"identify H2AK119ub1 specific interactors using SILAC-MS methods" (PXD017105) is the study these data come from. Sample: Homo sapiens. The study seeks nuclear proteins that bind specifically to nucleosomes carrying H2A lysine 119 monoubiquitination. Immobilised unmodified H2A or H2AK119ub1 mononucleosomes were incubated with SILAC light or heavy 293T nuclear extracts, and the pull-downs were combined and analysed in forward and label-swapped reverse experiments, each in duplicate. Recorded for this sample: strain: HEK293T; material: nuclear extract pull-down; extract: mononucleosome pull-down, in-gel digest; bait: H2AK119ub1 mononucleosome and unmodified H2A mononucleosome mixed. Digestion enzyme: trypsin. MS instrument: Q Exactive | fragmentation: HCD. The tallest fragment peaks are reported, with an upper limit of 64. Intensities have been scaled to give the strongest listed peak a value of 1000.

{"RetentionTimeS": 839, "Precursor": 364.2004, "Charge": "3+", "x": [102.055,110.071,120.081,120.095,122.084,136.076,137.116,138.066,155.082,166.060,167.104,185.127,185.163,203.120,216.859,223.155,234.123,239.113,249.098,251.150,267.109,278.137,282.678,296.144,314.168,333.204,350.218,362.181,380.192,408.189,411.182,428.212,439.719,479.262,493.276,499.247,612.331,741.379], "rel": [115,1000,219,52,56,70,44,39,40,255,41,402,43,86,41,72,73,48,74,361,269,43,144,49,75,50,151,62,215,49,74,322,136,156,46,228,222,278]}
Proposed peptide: VIHELANER(+10.01)
Assignment confidence: 99%
Calculated mass: 1089.5806 Da
Mass error: -1.1 ppm
Matched intensity: 76%
Bonds covered: 7 of 8
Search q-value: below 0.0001
Source protein: DNA topoisomerase 2-beta (TOP2B, Q02880)
Species: Homo sapiens
Neutral mass: 1089.579 Da
Order not fixed by the main ion series: V1-I2
Peak identities:
imm(E) 102.055
imm(H) 110.071
y(1) 185.127
a(2) 185.163
int(IH-28) 223.155
int(HE-28) 239.113
int(HE-18) 249.098
int(IH) 251.150
int(HE) 267.109
y(2) 314.168
b(3) 350.218
y(6)-18^2+ 362.181
int(IHE) 380.192
y(3)-17 411.182
y(3) 428.212
y(7)^2+ 439.719
b(4) 479.262
int(IHEL) 493.276
y(4) 499.247
y(5) 612.331
y(6) 741.379